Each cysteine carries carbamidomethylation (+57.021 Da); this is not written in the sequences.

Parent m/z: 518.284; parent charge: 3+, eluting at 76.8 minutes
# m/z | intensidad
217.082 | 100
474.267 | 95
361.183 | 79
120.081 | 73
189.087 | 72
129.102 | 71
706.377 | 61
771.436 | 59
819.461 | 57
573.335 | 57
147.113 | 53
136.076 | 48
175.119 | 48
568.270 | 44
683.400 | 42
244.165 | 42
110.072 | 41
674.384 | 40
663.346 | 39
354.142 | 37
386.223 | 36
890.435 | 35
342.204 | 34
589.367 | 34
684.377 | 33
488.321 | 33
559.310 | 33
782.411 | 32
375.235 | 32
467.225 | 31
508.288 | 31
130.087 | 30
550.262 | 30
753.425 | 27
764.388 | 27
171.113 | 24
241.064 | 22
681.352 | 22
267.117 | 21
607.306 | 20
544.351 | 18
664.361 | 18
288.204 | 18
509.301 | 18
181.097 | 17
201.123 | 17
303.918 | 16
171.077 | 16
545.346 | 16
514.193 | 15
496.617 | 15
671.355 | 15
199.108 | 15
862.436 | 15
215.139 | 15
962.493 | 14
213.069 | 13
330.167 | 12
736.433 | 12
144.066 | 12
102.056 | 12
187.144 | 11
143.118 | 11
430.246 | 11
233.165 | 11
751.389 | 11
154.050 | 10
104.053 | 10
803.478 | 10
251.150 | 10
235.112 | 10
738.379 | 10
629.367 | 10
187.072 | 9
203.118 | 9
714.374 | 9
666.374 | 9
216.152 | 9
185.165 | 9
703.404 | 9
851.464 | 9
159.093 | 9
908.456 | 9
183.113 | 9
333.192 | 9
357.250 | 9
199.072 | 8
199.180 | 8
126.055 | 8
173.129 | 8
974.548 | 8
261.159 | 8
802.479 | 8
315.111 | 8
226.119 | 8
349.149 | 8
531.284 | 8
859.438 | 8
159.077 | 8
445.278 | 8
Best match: DTHLTITPTVLGER
Estimated probability: 0.99
PTMs: none
Monoisotopic mass: 1551.8257 Da
Cleavages seen: 11 of 13
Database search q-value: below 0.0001
Taxon: Mus musculus
Order not fixed by the main ion series: D1-T2, G12-E13
Ion assignments: y1 = 175.119; y3 = 361.183; y3²⁺ = 181.097; y4 = 474.267; y5 = 573.335; y6 = 674.384; y7 = 771.436; y7²⁺ = 386.223; b2 = 217.082; b3 = 354.142; b4 = 467.225; b5 = 568.270; b6 = 681.352; b7 = 782.411; y7-H2O = 753.425; b2-H2O = 199.072; b5-H2O = 550.262; b6-H2O = 663.346; b7-H2O = 764.388; b9-H2O = 962.493; b10-H2O²⁺ = 531.284; a2 = 189.087; Imm-E = 102.056; Imm-H = 110.072

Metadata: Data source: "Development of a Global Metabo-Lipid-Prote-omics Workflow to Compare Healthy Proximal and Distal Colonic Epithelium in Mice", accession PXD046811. Taxon: Mus musculus. Sample conditions: genotype: wild type; health: healthy. The digest was prepared with trypsin. Fragmentation: HCD; instrument: Q Exactive HF-X.